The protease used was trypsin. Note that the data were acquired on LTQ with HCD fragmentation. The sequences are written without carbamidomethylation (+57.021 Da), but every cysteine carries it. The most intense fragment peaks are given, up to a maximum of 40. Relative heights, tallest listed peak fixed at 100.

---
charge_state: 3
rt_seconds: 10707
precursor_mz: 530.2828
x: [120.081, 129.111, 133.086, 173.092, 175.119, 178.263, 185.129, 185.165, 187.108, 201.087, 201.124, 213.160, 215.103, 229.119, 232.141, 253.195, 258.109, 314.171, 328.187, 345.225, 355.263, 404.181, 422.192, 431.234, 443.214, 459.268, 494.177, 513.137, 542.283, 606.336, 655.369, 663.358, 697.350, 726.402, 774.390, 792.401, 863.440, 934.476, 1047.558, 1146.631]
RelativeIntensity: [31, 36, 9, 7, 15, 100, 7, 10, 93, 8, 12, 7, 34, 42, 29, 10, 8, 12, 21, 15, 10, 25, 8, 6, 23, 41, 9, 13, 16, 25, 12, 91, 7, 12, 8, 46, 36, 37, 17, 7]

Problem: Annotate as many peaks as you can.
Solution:
175.119,y1
232.141,y2
345.225,y3
459.268,y4
606.336,y5
663.358,y6
792.401,y7
863.440,y8
934.476,y9
1047.558,y10
1146.631,y11
215.103,b2
314.171,b3
443.214,b4
542.283,b5
655.369,b6
726.402,b7
774.390,y7-H2O
187.108,a2
173.092,int(AE-CO)
185.129,int(LA)
185.165,int(VL-CO)
201.087,int(AE)
201.124,int(VE-CO)
213.160,int(VL)
229.119,int(VE)
258.109,int(AEG)
328.187,int(VVE)
120.081,F immonium

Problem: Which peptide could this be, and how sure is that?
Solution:
1. DVVEVLAAEGFNIGR | firm, 99%